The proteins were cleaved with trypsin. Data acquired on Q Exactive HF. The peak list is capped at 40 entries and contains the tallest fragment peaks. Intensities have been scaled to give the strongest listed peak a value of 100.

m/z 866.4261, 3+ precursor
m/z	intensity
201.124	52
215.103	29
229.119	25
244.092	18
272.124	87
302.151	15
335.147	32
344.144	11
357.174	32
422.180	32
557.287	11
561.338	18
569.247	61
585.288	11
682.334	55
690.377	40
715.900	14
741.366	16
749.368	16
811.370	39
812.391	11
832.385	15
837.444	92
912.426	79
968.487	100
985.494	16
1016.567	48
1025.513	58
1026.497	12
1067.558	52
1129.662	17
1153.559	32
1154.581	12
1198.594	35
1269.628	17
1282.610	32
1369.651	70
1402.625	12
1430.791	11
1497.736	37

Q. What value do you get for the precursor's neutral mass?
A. Result 2596.256 Da; calc: (m/z − 1.00728) × 3.

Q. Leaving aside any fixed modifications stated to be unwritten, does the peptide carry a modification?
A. Yes, it bears carbamidomethylation on C21.

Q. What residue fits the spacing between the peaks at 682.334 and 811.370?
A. It works out to 129.036, which fits glutamate (E) (residue mass 129.043).

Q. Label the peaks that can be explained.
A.
| m/z | ion |
|---|---|
| 335.147 | y2 +C[+57.0215]R |
| 422.180 | y3 +S |
| 569.247 | y4 +F |
| 682.334 | y5 +L |
| 811.370 | y6 +E |
| 912.426 | y7 +T |
| 1025.513 | y8 +L |
| 1153.559 | y9 +Q |
| 1282.610 | y10 +E |
| 1369.651 | y11 +S |
| 1497.736 | y12 +K |
| 749.368 | y12^2+ |
| 985.494 | y16^2+ |
| 272.124 | b3 +GVD |
| 741.366 | b7 |
| 1154.581 | y19-18^2+ |
| 837.444 | b8-17 |
| 201.124 | DL-28 internal |
| 215.103 | VD internal |
| 229.119 | DL internal |
| 244.092 | DQ internal |
| 344.144 | DLD internal |
| 357.174 | LDQ internal |

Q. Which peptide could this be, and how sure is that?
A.
1) GVDLDQLLDMKSEQLTELFSC[+57.0215]R (confident)

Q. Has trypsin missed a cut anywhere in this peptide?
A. 1 altogether: after K11.

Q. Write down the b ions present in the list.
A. b3 and b7.

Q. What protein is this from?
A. 40S ribosomal protein S15 (DPMN_107047, A0A9D4QKN1), residues 19 to 40.

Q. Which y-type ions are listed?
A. y2, y3, y4, y5, y6, y7, y8, y9, y10, y11, y12 and y16.